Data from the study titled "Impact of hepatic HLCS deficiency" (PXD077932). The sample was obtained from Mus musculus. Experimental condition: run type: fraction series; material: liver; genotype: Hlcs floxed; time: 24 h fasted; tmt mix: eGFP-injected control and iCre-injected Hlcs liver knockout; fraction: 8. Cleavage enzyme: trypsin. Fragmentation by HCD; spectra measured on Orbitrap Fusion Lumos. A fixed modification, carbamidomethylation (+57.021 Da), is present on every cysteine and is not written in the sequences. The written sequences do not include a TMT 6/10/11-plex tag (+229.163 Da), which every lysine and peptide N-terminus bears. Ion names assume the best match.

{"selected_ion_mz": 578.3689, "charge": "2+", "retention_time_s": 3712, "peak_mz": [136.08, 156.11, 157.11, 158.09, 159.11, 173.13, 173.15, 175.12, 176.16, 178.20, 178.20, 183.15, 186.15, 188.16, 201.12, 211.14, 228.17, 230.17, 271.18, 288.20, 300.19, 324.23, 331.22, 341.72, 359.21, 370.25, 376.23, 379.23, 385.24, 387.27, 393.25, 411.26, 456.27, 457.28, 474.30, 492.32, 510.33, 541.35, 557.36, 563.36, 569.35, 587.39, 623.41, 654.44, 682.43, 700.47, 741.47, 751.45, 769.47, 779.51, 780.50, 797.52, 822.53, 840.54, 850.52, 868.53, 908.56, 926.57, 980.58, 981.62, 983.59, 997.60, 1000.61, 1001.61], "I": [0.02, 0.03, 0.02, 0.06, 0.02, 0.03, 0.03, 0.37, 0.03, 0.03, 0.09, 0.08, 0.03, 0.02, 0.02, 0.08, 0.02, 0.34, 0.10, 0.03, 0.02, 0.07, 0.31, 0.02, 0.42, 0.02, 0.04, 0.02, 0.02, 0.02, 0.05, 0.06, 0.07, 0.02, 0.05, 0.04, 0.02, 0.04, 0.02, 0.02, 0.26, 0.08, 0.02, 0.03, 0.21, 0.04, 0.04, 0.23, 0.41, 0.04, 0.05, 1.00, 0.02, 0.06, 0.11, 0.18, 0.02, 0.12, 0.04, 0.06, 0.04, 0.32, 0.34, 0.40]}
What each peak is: {"157.11": "y1-H2O", "158.09": "y1-NH3", "173.13": "int. LS-CO", "175.12": "y1", "183.15": "int. PI-CO", "201.12": "int. LS", "211.14": "int. PI", "230.17": "whole tag", "271.18": "y2-NH3", "288.20": "y2", "300.19": "int. LSV", "324.23": "int. PIL", "331.22": "a1", "359.21": "b1", "370.25": "y3-NH3", "387.27": "y3", "411.26": "int. PILS", "456.27": "b2", "457.28": "y4-NH3", "474.30": "y4", "510.33": "int. PILSV", "541.35": "a3", "569.35": "b3", "587.39": "y5", "623.41": "int. PILSVL", "654.44": "a4", "682.43": "b4", "700.47": "y6", "741.47": "a5", "751.45": "b5-H2O", "769.47": "b5", "779.51": "y7-H2O", "780.50": "y7-NH3", "797.52": "y7", "840.54": "a6", "850.52": "b6-H2O", "868.53": "b6", "981.62": "b7"}
Interpretation: EPILSVLR
Assignment confidence: near certain, 99%
PTMs: only the fixed ones
Molecular formula: C50[13C]4H95N12[15N]O14
Calculated monoisotopic mass: 1154.7226 Da
Precursor mass error: +0.6 ppm
Cleavages seen: 7 of 7
Residues the ladder does not order: none